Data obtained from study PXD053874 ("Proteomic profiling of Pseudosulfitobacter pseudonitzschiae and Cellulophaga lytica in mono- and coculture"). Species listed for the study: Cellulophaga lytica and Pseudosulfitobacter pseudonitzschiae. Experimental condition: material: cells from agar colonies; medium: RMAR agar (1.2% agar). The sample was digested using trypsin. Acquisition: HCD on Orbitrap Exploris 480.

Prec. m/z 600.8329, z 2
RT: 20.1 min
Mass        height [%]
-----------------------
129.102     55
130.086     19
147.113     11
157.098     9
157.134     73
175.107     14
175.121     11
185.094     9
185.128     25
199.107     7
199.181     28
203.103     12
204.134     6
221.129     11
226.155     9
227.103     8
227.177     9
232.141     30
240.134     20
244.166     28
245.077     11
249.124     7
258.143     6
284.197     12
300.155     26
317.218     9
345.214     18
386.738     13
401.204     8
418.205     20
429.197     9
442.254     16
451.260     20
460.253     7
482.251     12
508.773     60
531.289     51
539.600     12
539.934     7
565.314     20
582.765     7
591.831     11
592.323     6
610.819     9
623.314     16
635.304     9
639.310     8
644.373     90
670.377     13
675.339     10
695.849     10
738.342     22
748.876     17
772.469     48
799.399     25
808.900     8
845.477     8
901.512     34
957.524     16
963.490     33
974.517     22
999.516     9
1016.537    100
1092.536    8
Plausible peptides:
1. AIDEKLLNER, 0.99
Mods: none
Chemical formula: C51H89N15O18
Intensity explained: 58%
Bond coverage: 8 of 9
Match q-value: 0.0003
Protein: ATP-dependent Clp protease proteolytic subunit (clpP, F0RAN7)
Location: 11-20
Organism: Cellulophaga lytica
Observed mass: 1199.651 Da
Termini: one end was not made by the enzyme
Residues whose order the peaks leave open: N8-E9
Marked peaks: y1 (175.121), y3 (418.205), y4 (531.289), y5 (644.373), y6 (772.469), y6^2 (386.738), y7 (901.512), y7^2 (451.260), y8 (1016.537), y8^2 (508.773), y9^2 (565.314), b2 (185.128), b3 (300.155), b4 (429.197), b6 (670.377), y7-H2O^2 (442.254), y8-NH3 (999.516), a2 (157.134), a4 (401.204), p-H2O^2 (591.831), p-NH3^2 (592.323), int LL-CO (199.181), int LL (227.177), int EK-H2O (240.134), int DE (245.077), int EK (258.143)